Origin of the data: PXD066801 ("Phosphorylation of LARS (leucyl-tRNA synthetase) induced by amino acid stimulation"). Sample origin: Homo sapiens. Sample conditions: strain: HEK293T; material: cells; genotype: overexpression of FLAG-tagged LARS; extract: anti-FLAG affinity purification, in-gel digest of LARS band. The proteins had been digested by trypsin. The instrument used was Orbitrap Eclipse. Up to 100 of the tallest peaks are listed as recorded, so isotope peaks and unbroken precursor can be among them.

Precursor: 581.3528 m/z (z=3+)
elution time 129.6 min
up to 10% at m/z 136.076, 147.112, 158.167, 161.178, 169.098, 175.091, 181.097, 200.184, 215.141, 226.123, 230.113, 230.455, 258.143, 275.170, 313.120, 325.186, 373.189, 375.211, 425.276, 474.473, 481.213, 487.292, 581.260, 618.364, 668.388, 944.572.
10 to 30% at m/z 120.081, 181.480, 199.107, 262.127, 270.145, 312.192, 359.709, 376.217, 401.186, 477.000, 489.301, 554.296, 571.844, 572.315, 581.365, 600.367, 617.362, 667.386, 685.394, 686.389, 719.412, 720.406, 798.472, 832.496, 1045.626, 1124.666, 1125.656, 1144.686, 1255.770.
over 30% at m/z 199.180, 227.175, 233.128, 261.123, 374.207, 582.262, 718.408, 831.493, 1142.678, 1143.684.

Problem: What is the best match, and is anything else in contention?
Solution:
#1 IIPYIPTLITQLTQK (99%)

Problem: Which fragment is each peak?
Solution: [(1142.678, "y10"), (261.123, "internal-PY"), (199.180, "a2"), (718.408, "y6"), (1143.684, "y10 isotope"), (374.207, "internal-IPY"), (233.128, "internal-PY-CO"), (831.493, "y7"), (227.175, "b2"), (685.394, "internal-PYIPTL"), (719.412, "y6 isotope"), (1124.666, "y10-H2O"), (489.301, "y4"), (262.127, "internal-PY isotope"), (376.217, "y3"), (617.362, "y5"), (832.496, "y7 isotope"), (1144.686, "y10 2nd isotope"), (199.107, "internal-PT"), (1255.770, "y11"), (1045.626, "y9"), (312.192, "internal-IPT"), (600.367, "b5"), (798.472, "b7"), (571.844, "y10 2+"), (359.709, "y6 2+"), (230.113, "internal-TQ"), (618.364, "y5 isotope"), (425.276, "internal-IPTL"), (487.292, "b4"), (275.170, "y2"), (200.184, "a2 isotope"), (375.211, "internal-IPY isotope"), (147.112, "y1"), (258.143, "y2-NH3"), (944.572, "y8"), (136.076, "Imm-Y"), (215.141, "internal-TL"), (181.097, "internal-PT-H2O")]

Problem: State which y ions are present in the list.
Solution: y1, y2, y3, y4, y5, y6, y7, y8, y9, y10 and y11.

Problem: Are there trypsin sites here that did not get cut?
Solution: No site was missed.

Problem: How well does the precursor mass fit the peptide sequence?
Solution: That is an error of -1.4 ppm, since the calculated m/z is 581.3536.